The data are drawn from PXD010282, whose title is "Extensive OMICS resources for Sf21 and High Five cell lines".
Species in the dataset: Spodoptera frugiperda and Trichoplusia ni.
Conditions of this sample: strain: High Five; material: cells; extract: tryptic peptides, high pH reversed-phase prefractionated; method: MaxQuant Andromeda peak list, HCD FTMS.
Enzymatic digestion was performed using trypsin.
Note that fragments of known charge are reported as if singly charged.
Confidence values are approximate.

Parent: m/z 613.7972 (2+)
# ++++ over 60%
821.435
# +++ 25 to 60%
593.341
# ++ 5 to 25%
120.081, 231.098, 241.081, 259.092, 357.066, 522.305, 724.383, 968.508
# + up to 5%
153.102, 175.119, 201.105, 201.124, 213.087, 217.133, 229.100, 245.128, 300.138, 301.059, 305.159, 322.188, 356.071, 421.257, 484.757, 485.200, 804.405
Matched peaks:
ion	m/z
y1	175.12
y2	322.19
y3	421.26
y4	522.31
y5	593.34
y6	724.38
y7	821.44
y8	968.51
y8^2	484.76
b2	259.09
y2-17	305.16
y7-17	804.41
b2-18	241.08
b4-18	485.20
a2	231.10
int. PM-28	201.11
int. TV	201.12
int. FP-28	217.13
int. PM	229.10
int. FP	245.13
int. PMA	300.14
F immonium	120.08
Sequence: EEFPMATVFR
Probability correct: 0.99
Elemental formula: C56H83N13O16S
Theoretical neutral mass: 1225.5801 Da
Mass error: -0.2 ppm
Share of listed intensity explained: 93%
Backbone bonds with an ion: 8 of 9
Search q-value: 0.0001
Order not shown by the fragments: none